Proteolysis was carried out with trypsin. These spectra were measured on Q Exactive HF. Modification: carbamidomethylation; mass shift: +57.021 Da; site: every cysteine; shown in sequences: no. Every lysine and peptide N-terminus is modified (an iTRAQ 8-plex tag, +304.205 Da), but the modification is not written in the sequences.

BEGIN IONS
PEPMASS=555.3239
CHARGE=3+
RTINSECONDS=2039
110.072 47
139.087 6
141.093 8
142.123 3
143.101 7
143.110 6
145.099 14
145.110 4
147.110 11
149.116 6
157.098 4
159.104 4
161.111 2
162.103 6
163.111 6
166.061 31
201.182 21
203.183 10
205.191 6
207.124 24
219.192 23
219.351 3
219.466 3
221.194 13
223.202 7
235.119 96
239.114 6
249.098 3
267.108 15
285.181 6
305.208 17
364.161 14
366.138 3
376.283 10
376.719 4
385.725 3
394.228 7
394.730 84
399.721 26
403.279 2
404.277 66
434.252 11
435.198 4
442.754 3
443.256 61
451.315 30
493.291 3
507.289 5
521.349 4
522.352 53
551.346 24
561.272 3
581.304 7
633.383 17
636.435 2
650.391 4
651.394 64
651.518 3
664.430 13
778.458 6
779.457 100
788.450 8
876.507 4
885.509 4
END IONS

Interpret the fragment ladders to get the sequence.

Charge 3+ and m/z 555.3239 put the neutral mass of the precursor at 1662.950 Da.

Series: y; read from: C-terminus; start: water plus a proton (19.018):
y1 451.315: +432.297 = K(+304.21)
y2 522.352: +71.037 = A
y3 651.394: +129.042 = E
y4 788.450: +137.056 = H
y5 885.509: +97.059 = P
MH+ - last y ion: 778.45 = a gap of unknown composition

Series: b; read from: N-terminus; start: a proton (1.007):
b1 404.277: +403.270 = V with the terminal +304.21
b2 551.346: +147.069 = F
b3 664.430: +113.084 = L/I
b4 779.457: +115.027 = D
b5 876.507: +97.050 = P

Sequence matched: VFLDPHEAK (theoretical mass 1662.955 Da). The steps do not tell L from I, so the letters chosen there are not shown by the ladders.

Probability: 99%
Fragment ions: imm H 110.072, int(PH-CO) 207.124, int(PH) 235.119, int(HE-CO) 239.114, int(HE-H2O) 249.098, int(HE) 267.108, intact tag 305.208, int(PHE) 364.161, a1 376.283, y4-H2O++ 385.725, y4++ 394.730, b1 404.277, y5-H2O++ 434.252, int(PHEA) 435.198, y5++ 443.256, y1 451.315, b6++ 507.289, y2 522.352, b2 551.346, y3-H2O 633.383, a3 636.435, y3 651.394, b3 664.430, b4 779.457, y4 788.450, b5 876.507, y5 885.509